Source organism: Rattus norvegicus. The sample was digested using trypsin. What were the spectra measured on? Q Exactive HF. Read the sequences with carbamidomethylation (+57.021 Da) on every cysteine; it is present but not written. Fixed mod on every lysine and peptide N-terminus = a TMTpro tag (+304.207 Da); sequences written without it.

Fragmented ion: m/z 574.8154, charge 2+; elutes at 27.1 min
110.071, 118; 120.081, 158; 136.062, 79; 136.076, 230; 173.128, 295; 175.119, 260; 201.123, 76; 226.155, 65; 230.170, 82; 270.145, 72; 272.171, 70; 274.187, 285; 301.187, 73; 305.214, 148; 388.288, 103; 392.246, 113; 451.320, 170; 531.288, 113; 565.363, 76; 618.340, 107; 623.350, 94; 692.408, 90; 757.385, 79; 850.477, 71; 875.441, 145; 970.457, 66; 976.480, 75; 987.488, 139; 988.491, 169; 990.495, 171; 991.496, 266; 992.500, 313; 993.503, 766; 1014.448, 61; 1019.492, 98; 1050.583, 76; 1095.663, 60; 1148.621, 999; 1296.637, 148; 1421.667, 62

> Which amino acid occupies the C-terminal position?
R, arginine.

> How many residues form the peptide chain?
7 residues.

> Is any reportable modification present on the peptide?
None.

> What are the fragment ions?
175.12 -> y1 +R | 274.19 -> y2 +V | 531.29 -> y4 +QE | 757.39 -> y6 +PE | 392.25 -> b1 +S | 618.34 -> b3 +PE | 875.44 -> b5 +QE | 1148.62 -> precursor | 305.21 -> intact tag

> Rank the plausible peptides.
SPEQEVR (95%)